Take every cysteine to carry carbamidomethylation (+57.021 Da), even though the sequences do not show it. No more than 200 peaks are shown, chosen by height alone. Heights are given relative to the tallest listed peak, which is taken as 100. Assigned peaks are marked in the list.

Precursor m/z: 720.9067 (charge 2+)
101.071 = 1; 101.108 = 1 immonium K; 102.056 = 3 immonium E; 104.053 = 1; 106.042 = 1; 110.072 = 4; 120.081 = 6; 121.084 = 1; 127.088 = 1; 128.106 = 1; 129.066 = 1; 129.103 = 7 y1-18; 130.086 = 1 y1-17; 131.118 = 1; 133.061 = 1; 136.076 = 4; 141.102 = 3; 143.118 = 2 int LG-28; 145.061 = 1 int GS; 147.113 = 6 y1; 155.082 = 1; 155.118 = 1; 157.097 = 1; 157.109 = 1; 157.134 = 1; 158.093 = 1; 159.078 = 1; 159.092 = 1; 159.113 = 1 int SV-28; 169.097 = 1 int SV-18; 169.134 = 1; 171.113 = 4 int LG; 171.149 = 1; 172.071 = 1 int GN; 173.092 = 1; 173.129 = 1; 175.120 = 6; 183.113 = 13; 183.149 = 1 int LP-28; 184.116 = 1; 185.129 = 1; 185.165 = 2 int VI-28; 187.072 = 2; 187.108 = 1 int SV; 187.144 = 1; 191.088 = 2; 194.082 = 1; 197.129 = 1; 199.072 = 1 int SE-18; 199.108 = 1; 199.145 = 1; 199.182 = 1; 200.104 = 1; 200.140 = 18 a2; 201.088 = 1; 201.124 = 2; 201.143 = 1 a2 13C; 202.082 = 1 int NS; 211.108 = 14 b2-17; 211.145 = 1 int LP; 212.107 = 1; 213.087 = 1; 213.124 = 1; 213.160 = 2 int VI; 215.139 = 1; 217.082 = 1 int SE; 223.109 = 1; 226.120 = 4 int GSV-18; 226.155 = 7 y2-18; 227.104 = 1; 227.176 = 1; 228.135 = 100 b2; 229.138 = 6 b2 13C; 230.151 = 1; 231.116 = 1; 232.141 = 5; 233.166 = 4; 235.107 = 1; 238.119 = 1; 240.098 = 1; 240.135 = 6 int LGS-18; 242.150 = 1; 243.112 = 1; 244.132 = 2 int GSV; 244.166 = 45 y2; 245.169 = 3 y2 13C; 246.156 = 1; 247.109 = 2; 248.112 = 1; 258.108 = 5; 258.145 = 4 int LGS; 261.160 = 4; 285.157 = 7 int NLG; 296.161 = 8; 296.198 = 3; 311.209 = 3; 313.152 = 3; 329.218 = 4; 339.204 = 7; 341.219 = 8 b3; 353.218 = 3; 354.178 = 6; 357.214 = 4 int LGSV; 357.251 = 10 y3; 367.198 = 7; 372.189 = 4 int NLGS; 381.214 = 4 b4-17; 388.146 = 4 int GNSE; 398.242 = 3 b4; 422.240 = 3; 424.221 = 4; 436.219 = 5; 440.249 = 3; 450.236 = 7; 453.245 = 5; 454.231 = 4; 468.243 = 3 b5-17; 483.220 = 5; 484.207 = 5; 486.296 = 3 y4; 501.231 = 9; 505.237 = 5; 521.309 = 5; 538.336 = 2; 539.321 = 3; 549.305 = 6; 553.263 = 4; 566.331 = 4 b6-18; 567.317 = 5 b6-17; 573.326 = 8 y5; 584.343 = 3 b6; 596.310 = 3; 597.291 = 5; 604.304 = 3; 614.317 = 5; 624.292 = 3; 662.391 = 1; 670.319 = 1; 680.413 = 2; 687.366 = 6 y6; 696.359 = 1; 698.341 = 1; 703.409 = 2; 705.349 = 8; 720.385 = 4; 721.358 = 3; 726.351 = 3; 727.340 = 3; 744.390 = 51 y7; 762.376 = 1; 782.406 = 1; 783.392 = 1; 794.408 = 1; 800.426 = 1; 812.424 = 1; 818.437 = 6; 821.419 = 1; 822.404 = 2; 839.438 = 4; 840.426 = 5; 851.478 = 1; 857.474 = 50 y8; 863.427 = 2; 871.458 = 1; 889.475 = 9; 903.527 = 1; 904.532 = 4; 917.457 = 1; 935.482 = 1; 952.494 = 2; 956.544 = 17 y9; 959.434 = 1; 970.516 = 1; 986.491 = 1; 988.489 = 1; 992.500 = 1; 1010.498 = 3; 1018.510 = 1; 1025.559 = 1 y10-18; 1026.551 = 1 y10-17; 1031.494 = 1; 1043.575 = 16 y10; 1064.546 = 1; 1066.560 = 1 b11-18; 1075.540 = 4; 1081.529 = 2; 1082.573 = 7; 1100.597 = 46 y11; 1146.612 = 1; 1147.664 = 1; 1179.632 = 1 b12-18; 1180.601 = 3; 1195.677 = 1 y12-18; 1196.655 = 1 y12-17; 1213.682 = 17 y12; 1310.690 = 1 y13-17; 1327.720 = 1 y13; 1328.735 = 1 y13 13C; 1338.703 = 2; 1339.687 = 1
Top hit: LNLGSVIGNSELPK (confident)
Modified residues: none | Molecular formula: C63H109N17O21 | Calculated monoisotopic mass: 1439.7984 Da | Share of listed intensity explained: 61% | Bond coverage: 13 of 13 | Protein: Alkyl hydroperoxide reductase AhpD (ahpD2, A0ABY3Z023) | Organism: Streptomyces rimosus | Observed mass: 1439.799 Da | Order not fixed by the main ion series: none

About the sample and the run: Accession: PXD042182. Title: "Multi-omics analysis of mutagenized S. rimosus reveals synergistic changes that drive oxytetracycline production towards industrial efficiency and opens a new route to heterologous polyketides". The sample originates from Streptomyces rimosus subsp. rimosus. Conditions of this sample: material: cells. Proteins were cut into peptides with trypsin. Which instrument? Q Exactive HF. Processing: isotope clusters collapsed and converted to charge 1; other peaks left as measured.